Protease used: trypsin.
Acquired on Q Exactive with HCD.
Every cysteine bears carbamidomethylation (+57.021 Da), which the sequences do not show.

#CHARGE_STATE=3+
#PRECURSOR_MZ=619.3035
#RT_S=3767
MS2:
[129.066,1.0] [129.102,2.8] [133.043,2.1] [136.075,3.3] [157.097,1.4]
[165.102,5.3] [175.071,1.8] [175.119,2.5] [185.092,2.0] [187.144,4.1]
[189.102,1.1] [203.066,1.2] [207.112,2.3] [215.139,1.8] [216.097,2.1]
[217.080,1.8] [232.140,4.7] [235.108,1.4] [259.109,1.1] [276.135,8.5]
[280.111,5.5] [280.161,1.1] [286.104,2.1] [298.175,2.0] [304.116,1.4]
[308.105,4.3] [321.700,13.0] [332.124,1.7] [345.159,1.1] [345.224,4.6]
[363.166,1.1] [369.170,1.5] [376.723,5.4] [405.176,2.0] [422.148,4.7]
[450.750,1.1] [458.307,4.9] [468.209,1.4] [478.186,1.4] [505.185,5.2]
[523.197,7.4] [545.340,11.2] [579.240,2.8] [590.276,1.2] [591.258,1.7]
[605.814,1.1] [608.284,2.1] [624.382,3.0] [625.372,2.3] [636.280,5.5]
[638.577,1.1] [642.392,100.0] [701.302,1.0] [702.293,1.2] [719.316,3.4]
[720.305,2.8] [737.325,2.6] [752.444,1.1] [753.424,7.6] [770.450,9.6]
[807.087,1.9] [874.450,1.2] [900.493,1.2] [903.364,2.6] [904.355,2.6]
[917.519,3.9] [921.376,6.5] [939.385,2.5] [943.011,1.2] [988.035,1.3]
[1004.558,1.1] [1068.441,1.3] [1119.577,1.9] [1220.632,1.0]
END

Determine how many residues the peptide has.
The peptide is 16 residues long.

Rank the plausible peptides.
1. CFNTLTN[Deamidated]SFQPSLLGR (98%)

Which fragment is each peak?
{"133.043": "a1", "157.097": "int(PS-CO)", "175.071": "int(N[Deamidated]S-CO)", "175.119": "y1", "185.092": "int(PS)", "187.144": "int(TL-CO)", "203.066": "int(N[Deamidated]S)", "207.112": "int(SF-CO)", "215.139": "int(TL)", "216.097": "int(NT)", "217.080": "int(TN[Deamidated])", "232.140": "y2", "235.108": "int(SF)", "276.135": "int(FQ)", "280.111": "a2", "298.175": "int(PSL)", "308.105": "b2", "321.700": "y6++", "345.224": "y3", "363.166": "int(FNT)", "376.723": "y7-H2O++", "422.148": "b3", "450.750": "y8-NH3++", "458.307": "y4", "505.185": "b4-H2O", "523.197": "b4", "545.340": "y5", "608.284": "a5", "624.382": "y6-H2O", "636.280": "b5", "642.392": "y6", "719.316": "b6-H2O", "720.305": "b6-NH3", "737.325": "b6", "752.444": "y7-H2O", "753.424": "y7-NH3", "770.450": "y7", "900.493": "y8-NH3", "917.519": "y8", "921.376": "b8-H2O", "939.385": "b8", "1004.558": "y9", "1068.441": "b9-H2O", "1119.577": "y10", "1220.632": "y11"}

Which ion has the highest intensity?
Ion y6 is the peak at m/z 642.392: the last 6 residues (PSLLGR), charge 1+.

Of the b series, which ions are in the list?
b2, b3, b4, b5, b6 and b8.

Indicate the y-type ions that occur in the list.
y1, y2, y3, y4, y5, y6, y7, y8, y9, y10 and y11.

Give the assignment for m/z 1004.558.
Assignment for m/z 1004.558: y9, i.e. the last 9 residues (SFQPSLLGR), charge 1+.